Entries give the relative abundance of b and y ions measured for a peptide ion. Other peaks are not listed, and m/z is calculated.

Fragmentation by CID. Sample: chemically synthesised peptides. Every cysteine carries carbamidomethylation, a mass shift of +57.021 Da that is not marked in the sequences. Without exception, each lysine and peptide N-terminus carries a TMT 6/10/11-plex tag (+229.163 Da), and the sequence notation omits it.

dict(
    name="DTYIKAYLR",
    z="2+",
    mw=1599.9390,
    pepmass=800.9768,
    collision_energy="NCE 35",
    peakList=[(345.197, 7, "b1"), (446.245, 3, "b2"), (451.266, 1, "y3"), (496.826, 2, "y6^2"), (522.303, 4, "y4"), (540.329, 4, "b5^2"), (575.847, 7, "b6^2"), (578.358, 2, "y7^2"), (609.308, 6, "b3"), (628.882, 100, "y8^2"), (657.379, 18, "b7^2"), (713.921, 21, "b8^2"), (722.392, 16, "b4"), (879.561, 7, "y5"), (992.645, 5, "y6"), (1079.650, 5, "b5"), (1150.687, 3, "b6"), (1155.709, 6, "y7"), (1256.756, 11, "y8"), (1313.751, 4, "b7"), (1426.835, 9, "b8")]
)

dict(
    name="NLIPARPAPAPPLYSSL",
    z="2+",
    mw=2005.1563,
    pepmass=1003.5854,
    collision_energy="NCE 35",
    peakList=[(344.213, 20, "b1"), (457.297, 36, "b2"), (469.229, 1, "y4"), (531.835, 4, "b8^2"), (570.381, 51, "b3"), (582.313, 1, "y5"), (615.880, 3, "b10^2"), (664.406, 9, "b11^2"), (667.434, 2, "b4"), (679.366, 5, "y6"), (712.932, 8, "b12^2"), (738.471, 2, "b5"), (769.474, 22, "b13^2"), (775.440, 2, "y15^2"), (776.419, 48, "y7"), (831.983, 43, "y16^2"), (847.456, 3, "y8"), (851.006, 31, "b14^2"), (894.572, 31, "b6"), (938.038, 30, "b16^2"), (944.509, 10, "y9"), (1062.662, 8, "b8"), (1112.599, 10, "y11"), (1230.752, 29, "b10"), (1268.700, 3, "y12"), (1327.805, 3, "b11"), (1339.737, 2, "y13"), (1424.858, 1, "b12"), (1436.790, 100, "y14"), (1537.942, 2, "b13"), (1549.874, 11, "y15"), (1662.958, 5, "y16"), (1701.005, 2, "b14")]
)

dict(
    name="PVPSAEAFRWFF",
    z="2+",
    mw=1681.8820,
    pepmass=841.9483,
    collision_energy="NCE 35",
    peakList=[(313.155, 2, "y2"), (327.223, 2, "b1"), (426.291, 55, "b2"), (499.234, 11, "y3"), (501.745, 2, "y7^2"), (523.344, 2, "b3"), (537.264, 2, "y8^2"), (592.835, 28, "b9^2"), (610.376, 5, "b4"), (629.306, 2, "y10^2"), (655.335, 7, "y4"), (678.840, 5, "y11^2"), (681.413, 9, "b5"), (685.875, 17, "b10^2"), (759.409, 70, "b11^2"), (802.404, 18, "y5"), (810.456, 67, "b6"), (873.441, 26, "y6"), (881.493, 14, "b7"), (1002.483, 4, "y7"), (1028.561, 7, "b8"), (1073.520, 4, "y8"), (1160.552, 4, "y9"), (1184.662, 2, "b9"), (1257.605, 100, "y10"), (1356.674, 6, "y11")]
)

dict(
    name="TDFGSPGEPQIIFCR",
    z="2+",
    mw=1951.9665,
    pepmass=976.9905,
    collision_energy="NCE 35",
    peakList=[(331.218, 7, "b1"), (335.150, 1, "y2"), (446.245, 55, "b2"), (467.252, 1, "y7^2"), (482.218, 10, "y3"), (560.284, 2, "y9^2"), (593.313, 14, "b3"), (595.302, 12, "y4"), (608.811, 1, "y10^2"), (650.335, 19, "b4"), (652.327, 2, "y11^2"), (680.838, 3, "y12^2"), (708.386, 6, "y5"), (737.367, 52, "b5"), (754.372, 4, "y13^2"), (834.419, 4, "b6"), (836.445, 3, "y6"), (891.441, 14, "b7"), (933.497, 100, "y7"), (1020.484, 75, "b8"), (1062.540, 4, "y8"), (1117.536, 2, "b9"), (1119.562, 7, "y9"), (1216.614, 64, "y10"), (1245.595, 10, "b10"), (1303.646, 11, "y11"), (1358.679, 12, "b11"), (1360.668, 24, "y12"), (1471.763, 13, "b12"), (1507.736, 49, "y13"), (1618.831, 4, "b13"), (1622.763, 9, "y14"), (1778.862, 7, "b14")]
)

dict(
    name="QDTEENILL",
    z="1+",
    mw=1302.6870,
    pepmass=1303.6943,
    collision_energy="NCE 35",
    peakList=[(473.256, 10, "b2"), (574.303, 3, "b3"), (703.346, 12, "b4"), (832.389, 21, "b5"), (946.473, 57, "y8"), (1059.516, 100, "b7"), (1172.600, 90, "b8")]
)

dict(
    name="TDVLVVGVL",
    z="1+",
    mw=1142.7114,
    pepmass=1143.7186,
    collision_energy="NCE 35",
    peakList=[(446.245, 16, "b2"), (545.313, 16, "b3"), (658.397, 41, "b4"), (757.466, 79, "b5"), (856.534, 88, "b6"), (913.556, 59, "b7"), (1012.624, 100, "b8")]
)

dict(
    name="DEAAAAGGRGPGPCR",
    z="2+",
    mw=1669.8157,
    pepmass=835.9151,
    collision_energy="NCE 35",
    peakList=[(335.150, 1, "y2"), (345.197, 13, "b1"), (428.714, 1, "y8^2"), (432.202, 3, "y3"), (474.240, 13, "b2"), (489.224, 2, "y4"), (492.743, 3, "y10^2"), (514.770, 2, "b9^2"), (528.262, 10, "y11^2"), (543.281, 2, "b10^2"), (545.277, 8, "b3"), (563.780, 3, "y12^2"), (586.277, 13, "y5"), (591.807, 9, "b11^2"), (599.299, 34, "y13^2"), (616.314, 13, "b4"), (620.318, 4, "b12^2"), (643.298, 32, "y6"), (663.820, 100, "y14^2"), (668.844, 6, "b13^2"), (687.351, 15, "b5"), (748.859, 16, "b14^2"), (758.388, 55, "b6"), (799.399, 11, "y7"), (815.410, 11, "b7"), (872.431, 2, "b8"), (913.442, 4, "y9"), (984.479, 3, "y10"), (1028.532, 15, "b9"), (1085.554, 6, "b10"), (1197.591, 5, "y13"), (1239.628, 5, "b12"), (1326.633, 4, "y14"), (1336.681, 2, "b13"), (1496.711, 5, "b14")]
)

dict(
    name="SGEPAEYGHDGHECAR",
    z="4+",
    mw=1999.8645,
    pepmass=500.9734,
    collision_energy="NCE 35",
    peakList=[(175.119, 3, "y1"), (246.156, 2, "y2"), (317.202, 5, "b1"), (327.803, 5, "y8^3"), (346.811, 4, "y9^3"), (365.158, 21, "y6^2"), (374.224, 15, "b2"), (401.165, 37, "y10^3"), (406.187, 6, "y3"), (422.672, 6, "y7^2"), (444.179, 10, "y11^3"), (467.858, 2, "y12^3"), (489.555, 11, "b12^3"), (491.201, 16, "y8^2"), (503.266, 12, "b3"), (519.712, 32, "y9^2"), (532.569, 5, "b13^3"), (535.229, 12, "y4"), (543.223, 2, "y14^3"), (562.230, 1, "y15^3"), (579.275, 2, "b9^2"), (585.913, 2, "b14^3"), (600.319, 3, "b4"), (601.244, 100, "y10^2"), (609.592, 1, "b15^3"), (636.788, 20, "b10^2"), (665.765, 71, "y11^2"), (671.356, 25, "b5"), (672.288, 10, "y5"), (701.284, 31, "y12^2"), (729.310, 6, "y6"), (733.829, 3, "b12^2"), (749.810, 11, "y13^2"), (800.399, 20, "b6"), (844.337, 5, "y7")]
)

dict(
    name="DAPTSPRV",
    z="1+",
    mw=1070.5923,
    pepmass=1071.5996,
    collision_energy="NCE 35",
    peakList=[(656.373, 3, "y6"), (701.367, 2, "b5"), (727.410, 100, "y7"), (954.521, 3, "b7")]
)

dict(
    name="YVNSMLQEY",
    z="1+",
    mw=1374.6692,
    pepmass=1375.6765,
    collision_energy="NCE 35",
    peakList=[(393.234, 3, "b1"), (492.302, 8, "b2"), (606.345, 14, "b3"), (693.377, 22, "b4"), (824.417, 45, "b5"), (937.501, 56, "b6"), (983.450, 1, "y8"), (1065.560, 67, "b7"), (1194.603, 100, "b8")]
)

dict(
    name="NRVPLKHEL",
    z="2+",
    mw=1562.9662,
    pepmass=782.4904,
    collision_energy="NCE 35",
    peakList=[(344.213, 2, "b1"), (398.203, 4, "y3"), (483.303, 4, "y6^2"), (500.314, 16, "b2"), (583.892, 18, "b6^2"), (599.383, 10, "b3"), (610.887, 5, "y8^2"), (652.422, 57, "b7^2"), (696.435, 8, "b4"), (716.943, 100, "b8^2"), (755.461, 10, "y4"), (809.519, 5, "b5"), (868.545, 2, "y5"), (965.598, 25, "y6"), (1064.667, 14, "y7"), (1166.777, 9, "b6"), (1220.768, 2, "y8")]
)

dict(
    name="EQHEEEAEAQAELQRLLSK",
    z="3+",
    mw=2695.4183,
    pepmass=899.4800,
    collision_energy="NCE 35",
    peakList=[(312.669, 4, "b3^2"), (345.242, 5, "y4^2"), (359.213, 26, "b1"), (376.276, 41, "y1"), (377.190, 14, "b4^2"), (423.292, 3, "y5^2"), (441.711, 5, "b5^2"), (463.308, 32, "y2"), (487.271, 31, "b2"), (506.233, 15, "b6^2"), (541.751, 22, "b7^2"), (543.863, 39, "y7^2"), (576.392, 26, "y3"), (606.273, 30, "b8^2"), (608.385, 5, "y8^2"), (624.330, 31, "b3"), (641.791, 23, "b9^2"), (643.903, 15, "y9^2"), (689.476, 35, "y4"), (705.820, 18, "b10^2"), (707.933, 11, "y10^2"), (741.339, 15, "b11^2"), (743.451, 100, "y11^2"), (753.373, 39, "b4"), (805.860, 18, "b12^2"), (807.972, 20, "y12^2"), (843.491, 50, "y13^2"), (845.577, 32, "y5"), (862.402, 16, "b13^2"), (882.415, 41, "b5"), (908.012, 23, "y14^2"), (926.432, 8, "b14^2"), (972.534, 73, "y15^2"), (973.636, 16, "y6"), (1004.482, 27, "b15^2"), (1011.458, 42, "b6"), (1037.055, 64, "y16^2"), (1061.024, 15, "b16^2"), (1082.495, 22, "b7"), (1086.720, 12, "y7"), (1105.584, 78, "y17^2"), (1117.566, 26, "b17^2"), (1161.082, 58, "b18^2"), (1169.614, 39, "y18^2"), (1211.538, 39, "b8"), (1215.762, 11, "y8"), (1282.575, 15, "b9"), (1286.799, 9, "y9"), (1410.633, 11, "b10"), (1414.858, 4, "y10"), (1481.671, 5, "b11"), (1485.895, 8, "y11"), (1610.713, 11, "b12"), (1614.938, 3, "y12"), (1685.975, 3, "y13"), (1723.797, 3, "b13"), (1851.856, 1, "b14"), (1944.060, 1, "y15")]
)